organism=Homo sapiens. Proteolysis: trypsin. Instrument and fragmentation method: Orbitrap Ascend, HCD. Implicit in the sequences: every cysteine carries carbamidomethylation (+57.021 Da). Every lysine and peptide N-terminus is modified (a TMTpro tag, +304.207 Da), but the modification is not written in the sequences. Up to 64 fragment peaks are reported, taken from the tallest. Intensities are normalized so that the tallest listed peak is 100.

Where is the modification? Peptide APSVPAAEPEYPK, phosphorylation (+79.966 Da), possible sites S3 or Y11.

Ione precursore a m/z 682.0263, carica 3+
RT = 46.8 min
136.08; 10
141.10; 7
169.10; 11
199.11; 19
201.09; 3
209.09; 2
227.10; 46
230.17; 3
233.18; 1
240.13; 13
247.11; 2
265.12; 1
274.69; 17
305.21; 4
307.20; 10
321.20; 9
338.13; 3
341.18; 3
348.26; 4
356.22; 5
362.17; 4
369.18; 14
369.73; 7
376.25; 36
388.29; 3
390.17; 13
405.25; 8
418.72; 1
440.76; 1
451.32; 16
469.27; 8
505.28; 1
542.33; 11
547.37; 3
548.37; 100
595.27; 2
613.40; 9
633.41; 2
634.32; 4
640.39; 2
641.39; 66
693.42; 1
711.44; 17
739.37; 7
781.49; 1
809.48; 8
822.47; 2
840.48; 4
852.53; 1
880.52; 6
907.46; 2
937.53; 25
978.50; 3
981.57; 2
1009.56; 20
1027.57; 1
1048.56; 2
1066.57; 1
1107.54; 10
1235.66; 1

The site is S3: APS[Phospho]VPAAEPEYPK. Modification at S3 explains y3 at 711.44, y5 at 937.53 and b8 at 1107.54; modification at Y11 does not.

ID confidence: very strong, 99%
Peak labels: 451.32 [y1], 548.37 [y2], 274.69 [y2^2], 711.44 [y3], 356.22 [y3^2], 840.48 [y4], 937.53 [y5], 469.27 [y5^2], 1066.57 [y6], 376.25 [b1], 739.37 [b4], 907.46 [b6], 978.50 [b7], 1107.54 [b8], 693.42 [y3-H2O], 822.47 [y4-H2O], 1048.56 [y6-H2O], 542.33 [b3-H3PO4], 641.39 [b4-H3PO4], 809.48 [b6-H3PO4], 880.52 [b7-H3PO4], 1009.56 [b8-H3PO4], 1235.66 [b10-H3PO4], 348.26 [a1], 141.10 [PA-CO internal], 169.10 [PA internal], 199.11 [EP-CO internal], 201.09 [AE internal], 209.09 [EP-H2O internal], 227.10 [EP internal], 240.13 [PAA internal], 369.18 [PAAE internal], 390.17 [PEY internal], 595.27 [PAAEPE internal], 136.08 [imm. Y], 305.21 [intact tag]